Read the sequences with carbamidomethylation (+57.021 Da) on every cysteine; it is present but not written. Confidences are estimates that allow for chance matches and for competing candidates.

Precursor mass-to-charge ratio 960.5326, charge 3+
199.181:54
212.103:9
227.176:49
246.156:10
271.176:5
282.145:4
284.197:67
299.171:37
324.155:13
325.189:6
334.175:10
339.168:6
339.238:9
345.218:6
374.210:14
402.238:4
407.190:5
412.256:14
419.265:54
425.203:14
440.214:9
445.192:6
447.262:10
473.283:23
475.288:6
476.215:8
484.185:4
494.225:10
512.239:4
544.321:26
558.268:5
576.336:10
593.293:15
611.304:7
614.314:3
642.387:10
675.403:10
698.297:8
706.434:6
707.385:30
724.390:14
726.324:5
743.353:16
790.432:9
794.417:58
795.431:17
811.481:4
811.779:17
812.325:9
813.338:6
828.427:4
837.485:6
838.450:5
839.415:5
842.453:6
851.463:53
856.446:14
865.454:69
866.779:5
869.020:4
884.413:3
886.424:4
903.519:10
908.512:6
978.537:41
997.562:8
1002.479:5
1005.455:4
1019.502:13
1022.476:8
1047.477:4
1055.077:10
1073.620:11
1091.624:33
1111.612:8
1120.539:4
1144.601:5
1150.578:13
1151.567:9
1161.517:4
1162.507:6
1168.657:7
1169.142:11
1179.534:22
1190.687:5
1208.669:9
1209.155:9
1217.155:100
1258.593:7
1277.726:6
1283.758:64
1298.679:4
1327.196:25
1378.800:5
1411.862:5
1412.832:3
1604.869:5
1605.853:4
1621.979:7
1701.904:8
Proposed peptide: LLGYPNLDEENPLKPLGILDVTTNIK - high, 99%
Elemental formula: C131H215N31O41 | Monoisotopic mass: 2878.5692 Da | Mass error: +2.4 ppm | Share of listed intensity explained: 44% | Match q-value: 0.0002 | From protein: Glucose-methanol-choline oxidoreductase N-terminal domain-containing protein (PSYICH_LOCUS9199, A0A9P0CQW4) | Residues: 220-245 | Species: Psylliodes chrysocephalus | Order not fixed by the main ion series: E9-N11, P12-L13, P15-L16, G17-I18, T23-K26
Interpreted peaks: 1217.155 y22++ | 284.197 b3+ | 1283.758 y12+ | 199.181 a2+ | 419.265 a4+ | 227.176 b2+ | 544.321 b5+ | 1327.196 y24++ | 1073.620 y10+ | 447.262 b4+ | 903.519 y8+ | 1055.077 y19++ | 675.403 y6+ | 642.387 y12++ | 334.175 LGY internal | 576.336 y5+ | 1208.669 y22-NH3++ | 790.432 y7+ | 339.238 PLK internal | 440.214 PNLD internal | 1111.612 y20++ | 997.562 y18++ | 698.297 PNLDEE internal | 1168.657 y21++ | 1621.979 y15+ | 1258.593 b11+ | 706.434 y13++ | 325.189 PNL internal | 475.288 y4+ | 1411.862 y13+ | 838.450 b15-H2O++ | 1298.679 y23++

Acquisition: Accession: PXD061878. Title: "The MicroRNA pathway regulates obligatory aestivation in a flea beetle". The sample was prepared from Psylliodes chrysocephalus. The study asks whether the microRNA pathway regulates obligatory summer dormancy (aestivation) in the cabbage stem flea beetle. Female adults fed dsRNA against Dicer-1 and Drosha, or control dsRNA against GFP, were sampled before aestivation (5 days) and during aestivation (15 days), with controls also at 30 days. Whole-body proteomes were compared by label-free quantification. Conditions of this sample: material: whole body, adult females (pool of 4). The proteins underwent trypsin digestion. Fragmentation by HCD; spectra measured on Q Exactive.